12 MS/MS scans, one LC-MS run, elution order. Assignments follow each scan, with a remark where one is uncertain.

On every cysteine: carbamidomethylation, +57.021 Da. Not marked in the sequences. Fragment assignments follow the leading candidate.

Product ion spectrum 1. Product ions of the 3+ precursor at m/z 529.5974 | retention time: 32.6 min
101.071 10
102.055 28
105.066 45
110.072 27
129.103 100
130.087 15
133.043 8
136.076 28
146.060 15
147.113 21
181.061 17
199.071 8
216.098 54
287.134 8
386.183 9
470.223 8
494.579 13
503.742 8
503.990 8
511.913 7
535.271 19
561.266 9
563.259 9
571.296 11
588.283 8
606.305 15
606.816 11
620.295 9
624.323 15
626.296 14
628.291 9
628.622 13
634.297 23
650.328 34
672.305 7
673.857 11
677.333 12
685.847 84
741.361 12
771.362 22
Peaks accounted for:
101.071  immonium Q
102.055  immonium E
110.072  immonium H
129.103  y1-H2O
130.087  y1-NH3
133.043  immonium C(cam)
147.113  y1
199.071  b2-NH3
216.098  b2
287.134  b3
386.183  y7(2+)
563.259  y5
571.296  y10(2+)
606.816  y11(2+)
634.297  y6
650.328  y12(2+)
677.333  y13-NH3(2+)
685.847  y13(2+)
741.361  y14-NH3(2+)
771.362  y7
Peptide: SQASALEKHAAANCK as its M+1 isotope
Chance of being right: 99%

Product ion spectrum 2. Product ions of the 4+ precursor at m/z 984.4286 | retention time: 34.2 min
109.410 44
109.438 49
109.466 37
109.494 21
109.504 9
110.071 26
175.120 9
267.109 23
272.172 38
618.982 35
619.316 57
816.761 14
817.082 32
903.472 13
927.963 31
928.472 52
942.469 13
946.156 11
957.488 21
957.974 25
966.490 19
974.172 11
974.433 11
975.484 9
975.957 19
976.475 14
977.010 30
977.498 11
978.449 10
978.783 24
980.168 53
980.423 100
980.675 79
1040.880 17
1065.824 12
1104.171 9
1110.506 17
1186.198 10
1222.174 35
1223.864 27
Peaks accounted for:
110.071  immonium H
175.120  y1
267.109  b2
272.172  y2
618.982  y15(3+)
619.316  y15(3+) M+1
816.761  y20(3+)
927.963  y15(2+)
928.472  y15(2+) M+1
976.475  y16-H2O(2+)
980.168  parent-NH3(4+)
980.423  parent-NH3(4+) M+1
980.675  parent-NH3(4+) M+2
1040.880  b17(2+)
Peptide: HEDDEDEDEEEDQPRPDHPPQRP[Oxidation]SRPEQQEPR
Chance of being right: 10%
Not ruled out: HEDDEDEDEEEDQPRPDHPPQRPSRP[Oxidation]EQQEPR (prob. 10%); HEDDEDEDEEEDQPRPDHP[Oxidation]PQRPSRPEQQEPR (prob. 10%); HEDDEDEDEEEDQPRPDHPP[Oxidation]QRPSRPEQQEPR (prob. 10%); something unlisted (prob. 60%)

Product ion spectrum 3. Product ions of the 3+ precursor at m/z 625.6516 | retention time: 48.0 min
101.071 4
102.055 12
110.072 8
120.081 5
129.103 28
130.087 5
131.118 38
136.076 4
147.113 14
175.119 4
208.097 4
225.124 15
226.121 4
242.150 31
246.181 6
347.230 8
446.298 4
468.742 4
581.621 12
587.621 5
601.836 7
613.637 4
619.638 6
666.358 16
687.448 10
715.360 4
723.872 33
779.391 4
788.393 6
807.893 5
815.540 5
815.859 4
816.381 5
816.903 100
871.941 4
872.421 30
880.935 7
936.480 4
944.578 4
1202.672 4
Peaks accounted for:
101.071  immonium Q
102.055  immonium E
129.103  y1-H2O
130.087  y1-NH3
147.113  y1
225.124  b2-NH3
242.150  b2
246.181  y2
347.230  y3
446.298  y4
587.621  y16(3+)
601.836  y11(2+)
619.638  parent-NH3(3+)
666.358  y12(2+)
687.448  y7
715.360  y13-NH3(2+)
723.872  y13(2+)
779.391  y14-H2O(2+)
788.393  y14(2+)
807.893  y15-H2O(2+)
815.540  y8
816.903  y15(2+)
872.421  y16-NH3(2+)
880.935  y16(2+)
944.578  y9
1202.672  y11
Peptide: LQGEN[Deamidated]EEEEKGAIVTVK as its M+1 isotope
Chance of being right: 90%

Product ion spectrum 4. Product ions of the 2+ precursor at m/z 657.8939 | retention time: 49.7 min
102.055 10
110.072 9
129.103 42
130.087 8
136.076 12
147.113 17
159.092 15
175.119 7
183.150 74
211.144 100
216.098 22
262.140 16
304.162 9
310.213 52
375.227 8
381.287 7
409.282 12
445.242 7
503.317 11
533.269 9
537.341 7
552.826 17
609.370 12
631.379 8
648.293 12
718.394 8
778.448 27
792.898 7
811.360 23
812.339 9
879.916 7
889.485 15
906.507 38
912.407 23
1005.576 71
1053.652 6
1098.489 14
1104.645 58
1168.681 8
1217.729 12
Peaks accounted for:
129.103  y1-H2O
130.087  y1-NH3
147.113  y1
183.150  a2
211.144  b2
262.140  y2
310.213  b3
375.227  y3
381.287  a4
409.282  b4
445.242  y7-NH3(2+)
503.317  y4
537.341  b5
552.826  y9(2+)
609.370  y10(2+)
631.379  y5
778.448  y6
889.485  y7-NH3
906.507  y7
1005.576  y8
1053.652  b9
1104.645  y9
1168.681  b10
1217.729  y10
Peptide: PLVVQFQKLDK
Chance of being right: 99%

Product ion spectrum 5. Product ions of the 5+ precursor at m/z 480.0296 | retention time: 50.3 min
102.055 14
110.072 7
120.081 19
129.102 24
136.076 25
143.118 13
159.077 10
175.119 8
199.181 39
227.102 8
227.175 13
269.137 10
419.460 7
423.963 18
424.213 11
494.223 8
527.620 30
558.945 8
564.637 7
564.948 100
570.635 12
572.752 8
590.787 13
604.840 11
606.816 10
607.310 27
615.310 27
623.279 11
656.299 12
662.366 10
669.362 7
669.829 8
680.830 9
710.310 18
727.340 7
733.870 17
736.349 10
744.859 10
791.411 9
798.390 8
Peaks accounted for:
110.072  immonium H
129.102  y1-H2O
136.076  immonium Y
494.223  b4
656.299  y6
680.830  y12(2+)
710.310  y7-NH3
727.340  y7
736.349  y13-NH3(2+)
744.859  y13(2+)
Peptide: SKDYAGDAVQNIKDYAN[Deamidated]DAAHK as its M+1 isotope
Chance of being right: 60%
Not ruled out: something unlisted (prob. 40%)

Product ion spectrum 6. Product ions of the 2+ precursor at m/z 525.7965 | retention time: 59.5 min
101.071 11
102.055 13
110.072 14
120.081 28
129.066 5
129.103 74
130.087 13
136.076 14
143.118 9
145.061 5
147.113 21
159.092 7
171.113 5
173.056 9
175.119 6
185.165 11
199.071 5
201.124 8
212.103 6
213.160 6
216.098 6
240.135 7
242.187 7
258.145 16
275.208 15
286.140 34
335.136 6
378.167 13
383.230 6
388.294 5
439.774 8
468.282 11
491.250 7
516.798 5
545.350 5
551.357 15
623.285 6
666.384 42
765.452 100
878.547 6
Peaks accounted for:
129.103  y1-H2O
130.087  y1-NH3
136.076  immonium Y
143.118  internal-GI-CO
145.061  a2
147.113  y1
171.113  internal-GI
173.056  b2
185.165  internal-IV-CO
213.160  internal-IV
242.187  internal-LK
258.145  a3
275.208  y2
286.140  b3
378.167  internal-VDY
383.230  y6(2+)
388.294  y3
439.774  y7(2+)
468.282  y8(2+)
491.250  internal-IVDY
551.357  y4
666.384  y5
765.452  y6
Peptide: DGIVDYLKK
Chance of being right: 99%

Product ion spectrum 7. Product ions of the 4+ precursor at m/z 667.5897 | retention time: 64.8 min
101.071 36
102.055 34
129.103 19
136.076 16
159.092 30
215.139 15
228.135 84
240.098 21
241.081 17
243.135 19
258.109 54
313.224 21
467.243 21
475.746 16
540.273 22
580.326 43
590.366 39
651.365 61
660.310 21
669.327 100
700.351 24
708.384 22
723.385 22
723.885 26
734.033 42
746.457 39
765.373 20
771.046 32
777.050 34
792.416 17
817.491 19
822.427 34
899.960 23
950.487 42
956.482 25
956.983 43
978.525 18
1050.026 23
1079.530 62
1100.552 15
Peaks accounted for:
101.071  immonium Q
102.055  immonium E
159.092  immonium W
228.135  b3
590.366  y5
746.457  y7
817.491  y8
Peptide: GGLIETWNSQHPELQCAGVTVSKR
Chance of being right: 60%
Not ruled out: something unlisted (prob. 40%)

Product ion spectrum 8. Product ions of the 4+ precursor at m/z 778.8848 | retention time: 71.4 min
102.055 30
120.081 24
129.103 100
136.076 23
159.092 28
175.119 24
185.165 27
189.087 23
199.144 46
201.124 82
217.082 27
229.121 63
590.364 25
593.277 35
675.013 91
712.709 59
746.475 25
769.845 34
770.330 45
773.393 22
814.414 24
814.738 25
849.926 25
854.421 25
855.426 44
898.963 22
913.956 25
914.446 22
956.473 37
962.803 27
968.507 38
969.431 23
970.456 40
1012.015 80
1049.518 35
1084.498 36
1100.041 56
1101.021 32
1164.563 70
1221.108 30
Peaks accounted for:
102.055  immonium E
159.092  immonium W
175.119  y1
201.124  a2
229.121  b2
590.364  y5
814.414  y21(3+)
898.963  y16(2+)
914.446  b9
956.473  y17(2+)
1049.518  y18(2+)
1100.041  y19(2+)
1164.563  y20(2+)
1221.108  y21(2+)
Peptide: VESEGGLIETWN[Deamidated]SQHPELQCAGVTVSKR
Chance of being right: 85%
Not ruled out: something unlisted (prob. 15%)

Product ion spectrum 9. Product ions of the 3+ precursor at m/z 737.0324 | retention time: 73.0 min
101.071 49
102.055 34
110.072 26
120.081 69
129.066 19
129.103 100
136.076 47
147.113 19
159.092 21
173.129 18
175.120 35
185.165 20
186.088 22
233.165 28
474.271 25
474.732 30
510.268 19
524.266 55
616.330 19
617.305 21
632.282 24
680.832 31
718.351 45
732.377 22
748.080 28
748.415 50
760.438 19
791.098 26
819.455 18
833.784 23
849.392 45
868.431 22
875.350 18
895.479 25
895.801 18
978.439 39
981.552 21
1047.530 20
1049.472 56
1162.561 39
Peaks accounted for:
101.071  immonium Q
102.055  immonium E
110.072  immonium H
175.120  y1
474.732  b8(2+)
524.266  b9(2+)
616.330  b11(2+)
617.305  y6
718.351  y7
849.392  y8
978.439  y9
1047.530  b9
1049.472  y10
1162.561  y11
Peptide: DHDKPVQQVIAEMTNGGVDR
Chance of being right: 55%
Not ruled out: DHNKPVQEVIAEMTNGGVDR (prob. 30%)

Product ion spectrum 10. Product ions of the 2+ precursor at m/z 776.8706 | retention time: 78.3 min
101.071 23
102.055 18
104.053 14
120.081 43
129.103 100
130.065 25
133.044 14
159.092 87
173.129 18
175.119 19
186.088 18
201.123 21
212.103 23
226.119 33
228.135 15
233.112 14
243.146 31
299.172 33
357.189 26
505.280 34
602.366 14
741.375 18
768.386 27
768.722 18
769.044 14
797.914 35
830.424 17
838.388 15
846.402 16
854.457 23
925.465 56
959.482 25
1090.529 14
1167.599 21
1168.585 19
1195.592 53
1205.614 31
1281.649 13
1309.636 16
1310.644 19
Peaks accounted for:
101.071  immonium Q
102.055  immonium E
104.053  immonium M
120.081  immonium F
233.112  y2
357.189  b7-H2O(2+)
505.280  b5
846.402  b8
959.482  b9
1090.529  b10
Peptide: GTKFAPEDIMQTVD as its M+1 isotope
Chance of being right: 65%
Not ruled out: GTKFAPEDIMETVN as its M+1 isotope (prob. 10%); something unlisted (prob. 25%)

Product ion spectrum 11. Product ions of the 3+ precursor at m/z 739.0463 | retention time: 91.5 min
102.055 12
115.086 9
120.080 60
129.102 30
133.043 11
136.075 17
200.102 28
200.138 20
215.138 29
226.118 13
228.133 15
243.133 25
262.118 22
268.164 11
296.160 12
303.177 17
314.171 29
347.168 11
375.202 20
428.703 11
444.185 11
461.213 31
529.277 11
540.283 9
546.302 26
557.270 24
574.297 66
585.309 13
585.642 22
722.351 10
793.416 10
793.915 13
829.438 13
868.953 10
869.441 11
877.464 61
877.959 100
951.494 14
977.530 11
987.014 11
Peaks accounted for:
102.055  a1
120.080  immonium F
200.102  internal-AQ
200.138  internal-NL-CO
215.138  a2
226.118  internal-PAG
228.133  internal-NL
243.133  b2
296.160  b3-H2O
303.177  y2
314.171  b3
529.277  y4-NH3
540.283  b5-H2O
546.302  y4
793.915  y14(2+)
829.438  y15(2+)
868.953  y16-H2O(2+)
869.441  y16-NH3(2+)
877.959  y16(2+)
951.494  y17(2+)
987.014  y18(2+)
Peptide: ELAFPAGSAQDIENLIKN[Deamidated]QR
Chance of being right: 85%
Not ruled out: something unlisted (prob. 15%)

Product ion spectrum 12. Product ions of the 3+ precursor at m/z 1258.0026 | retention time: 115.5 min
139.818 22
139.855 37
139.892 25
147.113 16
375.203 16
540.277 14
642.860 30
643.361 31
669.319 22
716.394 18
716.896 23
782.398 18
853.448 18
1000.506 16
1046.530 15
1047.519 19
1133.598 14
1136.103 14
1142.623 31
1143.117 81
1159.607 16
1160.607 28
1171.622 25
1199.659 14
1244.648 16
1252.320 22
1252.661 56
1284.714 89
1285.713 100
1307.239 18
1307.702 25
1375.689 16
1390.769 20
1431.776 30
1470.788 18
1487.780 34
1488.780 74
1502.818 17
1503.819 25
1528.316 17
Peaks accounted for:
147.113  y1
375.203  b3
540.277  internal-PSQVQ
642.860  y12(2+)
643.361  y12(2+) M+1
669.319  internal-PSQVQE
716.394  y13(2+)
716.896  y13(2+) M+1
1046.530  b10
1133.598  y21-H2O(2+)
1142.623  y21(2+)
1143.117  y21(2+) M+1
1159.607  b11
1244.648  b23(2+)
1252.320  parent-NH3(3+)
1252.661  parent-NH3(3+) M+1
1284.714  y12
1285.713  y12 M+1
1375.689  b13
1431.776  y13
1488.780  b14
1502.818  y14
1503.819  y14 M+1
Peptide: NFLAGSKDNVISQ[Deamidated]IPSQVQELAFPGSAKDIENLIK
Chance of being right: 45%
Not ruled out: NFLAGSKDN[Deamidated]VISQIPSQVQELAFPGSAKDIENLIK (prob. 15%); NFLAGSKDNVISQIPSQVQ[Deamidated]ELAFPGSAKDIENLIK (prob. 10%); NFLAGSKDNVISQIPSQ[Deamidated]VQELAFPGSAKDIENLIK (prob. 10%); something unlisted (prob. 20%)

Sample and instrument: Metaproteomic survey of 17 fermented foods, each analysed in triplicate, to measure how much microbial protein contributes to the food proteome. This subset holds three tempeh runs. Enzyme: trypsin. Recorded with HCD fragmentation (instrument: Orbitrap Exploris 480).